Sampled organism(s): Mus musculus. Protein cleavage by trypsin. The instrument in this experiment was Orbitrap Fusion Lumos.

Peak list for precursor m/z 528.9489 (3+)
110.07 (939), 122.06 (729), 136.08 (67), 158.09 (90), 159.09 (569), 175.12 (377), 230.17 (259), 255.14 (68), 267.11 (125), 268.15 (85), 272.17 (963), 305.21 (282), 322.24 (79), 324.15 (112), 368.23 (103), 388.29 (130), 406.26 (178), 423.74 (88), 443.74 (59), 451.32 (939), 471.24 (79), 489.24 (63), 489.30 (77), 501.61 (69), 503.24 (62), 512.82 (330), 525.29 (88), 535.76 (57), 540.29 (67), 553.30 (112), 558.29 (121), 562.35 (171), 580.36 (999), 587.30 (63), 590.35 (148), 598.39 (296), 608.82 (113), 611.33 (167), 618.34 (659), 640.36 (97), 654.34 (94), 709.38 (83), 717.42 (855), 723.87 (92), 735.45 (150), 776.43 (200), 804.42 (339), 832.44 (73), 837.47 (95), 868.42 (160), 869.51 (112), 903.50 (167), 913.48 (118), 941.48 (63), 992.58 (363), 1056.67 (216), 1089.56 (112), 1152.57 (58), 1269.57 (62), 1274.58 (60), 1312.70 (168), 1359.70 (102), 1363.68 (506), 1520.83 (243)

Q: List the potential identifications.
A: [TMTpro]-TM[Oxidation]EWHEK[TMTpro], high, 99%

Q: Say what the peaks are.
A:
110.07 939 imm(H)
122.06 729 ?
136.08 67 ?
158.09 90 ?
159.09 569 imm(W)
175.12 377 ?
230.17 259 ?
255.14 68 ?
267.11 125 ?
268.15 85 ?
272.17 963 ?
305.21 282 cleaved tag
322.24 79 ?
324.15 112 ?
368.23 103 ?
388.29 130 ?
406.26 178 b1
423.74 88 ?
443.74 59 y4-NH3(2+)
451.32 939 y1
471.24 79 ?
489.24 63 ?
489.30 77 b2-CH4SO
501.61 69 ?
503.24 62 b5(2+)
512.82 330 ?
525.29 88 ?
535.76 57 ?
540.29 67 ?
553.30 112 b2
558.29 121 ?
562.35 171 y2-H2O
580.36 999 y2
587.30 63 ?
590.35 148 ?
598.39 296 ?
608.82 113 ?
611.33 167 ?
618.34 659 b3-CH4SO
640.36 97 ?
654.34 94 a3
709.38 83 ?
717.42 855 y3
723.87 92 ?
735.45 150 ?
776.43 200 ?
804.42 339 b4-CH4SO
832.44 73 ?
837.47 95 ?
868.42 160 b4
869.51 112 ?
903.50 167 y4
913.48 118 ?
941.48 63 b5-CH4SO
992.58 363 ?
1056.67 216 ?
1089.56 112 ?
1152.57 58 ?
1269.57 62 ?
1274.58 60 ?
1312.70 168 ?
1359.70 102 ?
1363.68 506 ?
1520.83 243 ?